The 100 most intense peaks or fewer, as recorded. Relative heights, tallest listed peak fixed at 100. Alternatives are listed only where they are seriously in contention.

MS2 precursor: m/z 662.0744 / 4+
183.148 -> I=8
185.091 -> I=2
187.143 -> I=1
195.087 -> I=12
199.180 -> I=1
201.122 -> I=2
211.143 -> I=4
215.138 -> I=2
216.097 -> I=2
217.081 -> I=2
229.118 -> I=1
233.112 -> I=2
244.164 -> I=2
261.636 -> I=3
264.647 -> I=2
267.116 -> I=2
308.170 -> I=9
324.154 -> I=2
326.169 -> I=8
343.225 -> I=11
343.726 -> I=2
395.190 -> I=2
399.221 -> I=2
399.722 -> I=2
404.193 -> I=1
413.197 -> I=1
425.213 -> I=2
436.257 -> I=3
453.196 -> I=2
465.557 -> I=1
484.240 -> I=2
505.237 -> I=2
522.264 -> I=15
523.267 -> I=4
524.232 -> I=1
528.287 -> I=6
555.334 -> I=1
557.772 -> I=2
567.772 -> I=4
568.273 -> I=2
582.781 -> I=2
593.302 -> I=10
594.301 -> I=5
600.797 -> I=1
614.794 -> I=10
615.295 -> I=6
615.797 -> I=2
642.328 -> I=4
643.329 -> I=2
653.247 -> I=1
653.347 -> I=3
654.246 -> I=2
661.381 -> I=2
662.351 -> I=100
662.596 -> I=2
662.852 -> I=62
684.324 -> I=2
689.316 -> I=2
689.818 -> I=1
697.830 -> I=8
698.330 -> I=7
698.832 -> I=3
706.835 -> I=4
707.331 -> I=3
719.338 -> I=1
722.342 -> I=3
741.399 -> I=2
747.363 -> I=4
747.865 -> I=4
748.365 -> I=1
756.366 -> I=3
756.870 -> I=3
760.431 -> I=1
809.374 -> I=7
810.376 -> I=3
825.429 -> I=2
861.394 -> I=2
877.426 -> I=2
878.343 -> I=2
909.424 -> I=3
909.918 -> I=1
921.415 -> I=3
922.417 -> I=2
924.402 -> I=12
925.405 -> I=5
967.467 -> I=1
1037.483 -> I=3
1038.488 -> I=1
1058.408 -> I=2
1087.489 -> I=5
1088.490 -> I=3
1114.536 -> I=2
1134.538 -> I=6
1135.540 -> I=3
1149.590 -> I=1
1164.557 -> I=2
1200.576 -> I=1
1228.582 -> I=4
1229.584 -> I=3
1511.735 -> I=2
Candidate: GHLPDRYQFNPSVPLDSEAPSYR
Posterior probability: 99%
Close rivals: none in contention
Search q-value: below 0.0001 | Source protein: Interferon-induced protein 44-like (LOC115591089, A0A671V4W5) | Protein positions: 390-412 | Protein's organism: Sparus aurata
Interpreted peaks: int(LP-28) = 183.148; int(PS) = 185.091; b2 = 195.087; int(LD-28) = 201.122; int(LP) = 211.143; int(SE) = 217.081; int(LD) = 229.118; y4^2+ = 261.636; b3 = 308.170; int(LPD) = 326.169; y3 = 425.213; b8^2+ = 484.240; y4-17 = 505.237; y4 = 522.264; y4 isotope = 523.267; b9^2+ = 557.772; y10^2+ = 567.772; y10^2+ isotope = 568.273; y5 = 593.302; y5 isotope = 594.301; b10^2+ = 614.794; b10^2+ isotope = 615.295; b10^2+ 2nd isotope = 615.797; b12-18^2+ = 697.830; b12-18^2+ isotope = 698.330; b12-18^2+ 2nd isotope = 698.832; b12^2+ = 706.835; b12^2+ isotope = 707.331; y6 = 722.342; b13-18^2+ = 747.363; b13-18^2+ isotope = 747.865; b13-18^2+ 2nd isotope = 748.365; b13^2+ = 756.366; b13^2+ isotope = 756.870; y7 = 809.374; y7 isotope = 810.376; y8 = 924.402; y8 isotope = 925.405; b8 = 967.467; y9 = 1037.483; y9 isotope = 1038.488; b9 = 1114.536; y10 = 1134.538; y10 isotope = 1135.540; b10 = 1228.582; b10 isotope = 1229.584; b13 = 1511.735

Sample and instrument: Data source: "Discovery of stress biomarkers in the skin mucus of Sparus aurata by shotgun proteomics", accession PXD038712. This sample is of Sparus aurata origin. Experimental condition: material: skin mucus; treatment: hypoxia. For digestion, trypsin was used. Data were collected on Q Exactive.